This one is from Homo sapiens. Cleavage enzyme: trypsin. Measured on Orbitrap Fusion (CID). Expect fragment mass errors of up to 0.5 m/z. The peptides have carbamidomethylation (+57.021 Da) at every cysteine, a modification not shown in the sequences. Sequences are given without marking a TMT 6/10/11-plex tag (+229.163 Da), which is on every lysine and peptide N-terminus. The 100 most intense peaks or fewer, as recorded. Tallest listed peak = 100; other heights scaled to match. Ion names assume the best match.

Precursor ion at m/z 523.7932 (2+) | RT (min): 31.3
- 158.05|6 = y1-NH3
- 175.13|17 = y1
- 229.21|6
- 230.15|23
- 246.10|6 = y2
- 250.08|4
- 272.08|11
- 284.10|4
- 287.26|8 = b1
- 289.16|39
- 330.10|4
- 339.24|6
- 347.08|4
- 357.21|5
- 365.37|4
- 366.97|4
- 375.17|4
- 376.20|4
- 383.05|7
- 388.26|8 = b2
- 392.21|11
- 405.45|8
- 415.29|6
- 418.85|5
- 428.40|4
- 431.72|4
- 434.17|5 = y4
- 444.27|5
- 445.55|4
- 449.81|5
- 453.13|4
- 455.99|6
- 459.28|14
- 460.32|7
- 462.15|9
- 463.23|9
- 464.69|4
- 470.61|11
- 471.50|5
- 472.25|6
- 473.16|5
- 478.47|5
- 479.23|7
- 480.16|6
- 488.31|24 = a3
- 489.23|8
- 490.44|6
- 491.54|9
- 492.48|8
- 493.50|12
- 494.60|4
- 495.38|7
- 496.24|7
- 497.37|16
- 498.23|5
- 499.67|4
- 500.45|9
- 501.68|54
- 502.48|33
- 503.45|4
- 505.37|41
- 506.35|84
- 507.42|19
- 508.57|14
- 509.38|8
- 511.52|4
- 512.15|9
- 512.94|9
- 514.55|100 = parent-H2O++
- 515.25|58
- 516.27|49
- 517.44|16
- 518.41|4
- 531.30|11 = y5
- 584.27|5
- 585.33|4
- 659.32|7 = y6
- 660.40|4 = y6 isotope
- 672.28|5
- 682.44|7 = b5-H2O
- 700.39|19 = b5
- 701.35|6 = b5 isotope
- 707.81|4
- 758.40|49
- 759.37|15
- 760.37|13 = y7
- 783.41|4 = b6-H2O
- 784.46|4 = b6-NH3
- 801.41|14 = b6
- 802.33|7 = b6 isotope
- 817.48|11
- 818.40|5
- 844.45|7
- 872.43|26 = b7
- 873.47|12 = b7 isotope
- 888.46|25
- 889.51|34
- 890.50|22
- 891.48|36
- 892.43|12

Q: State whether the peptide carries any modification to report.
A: Nope.

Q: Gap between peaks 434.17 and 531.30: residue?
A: The spacing of 97.13 matches proline (P), whose residue mass is 97.05.

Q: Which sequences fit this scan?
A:
#1 GTQPSTAR	confident

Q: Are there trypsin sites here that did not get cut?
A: Count: 0.

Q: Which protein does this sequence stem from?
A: Structural maintenance of chromosomes protein 4 (SMC4, Q9NTJ3), residues 5 to 12.